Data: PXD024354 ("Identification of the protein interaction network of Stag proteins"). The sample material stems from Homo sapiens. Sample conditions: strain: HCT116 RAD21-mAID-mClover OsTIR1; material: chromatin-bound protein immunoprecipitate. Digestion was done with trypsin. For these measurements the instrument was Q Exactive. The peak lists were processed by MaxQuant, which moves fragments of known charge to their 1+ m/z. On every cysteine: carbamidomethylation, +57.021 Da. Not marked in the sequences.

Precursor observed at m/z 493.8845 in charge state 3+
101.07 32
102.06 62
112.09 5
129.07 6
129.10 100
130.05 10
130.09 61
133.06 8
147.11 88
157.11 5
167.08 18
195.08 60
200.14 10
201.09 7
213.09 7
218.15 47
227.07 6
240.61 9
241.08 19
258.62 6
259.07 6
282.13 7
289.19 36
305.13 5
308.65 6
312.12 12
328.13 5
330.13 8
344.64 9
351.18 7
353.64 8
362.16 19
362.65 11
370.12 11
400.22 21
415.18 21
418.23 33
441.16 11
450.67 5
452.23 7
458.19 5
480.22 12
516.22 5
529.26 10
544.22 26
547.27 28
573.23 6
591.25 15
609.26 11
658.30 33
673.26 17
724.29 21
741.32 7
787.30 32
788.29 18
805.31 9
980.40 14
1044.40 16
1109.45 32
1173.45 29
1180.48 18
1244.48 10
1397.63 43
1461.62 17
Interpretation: QM[Oxidation]REEDQEEAAK
Conf.: secure
Monoisotopic mass: 1478.6307 Da; Mass error: +0.6 ppm; Matched intensity: 63%; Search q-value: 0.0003; Source protein: Ribosome biogenesis regulatory protein homolog (RRS1, Q15050); Position in protein: 291-302; Neutral mass: 1478.632 Da; Stretches of unproven order: Q1-D6
Fragment ions: y1-H2O+ (129.10); y1+ (147.11); E immonium (102.06); y1-NH3+ (130.09); y2+ (218.15); y3+ (289.19); y6-NH3+ (658.30); y4+ (418.23); b6-H2O+ (787.30); a1+ (101.07); b9-H2O+ (1173.45); y5+ (547.27); b4-NH3+ (544.22); b3-NH3+ (415.18); y4-H2O+ (400.22); b6-NH3+ (788.29); b5-NH3+ (673.26); b8-H2O+ (1044.40); internal EEA-H2O (312.12); y2-H2O+ (200.14); y5-H2O+ (529.26); b10-H2O+ (1244.48); b6+ (805.31); internal EEA (330.13); b6-CH4SO+ (741.32); internal EA (201.09); b2-NH3+ (259.07); b7-H2O++ (458.19); R-NH3 immonium (112.09)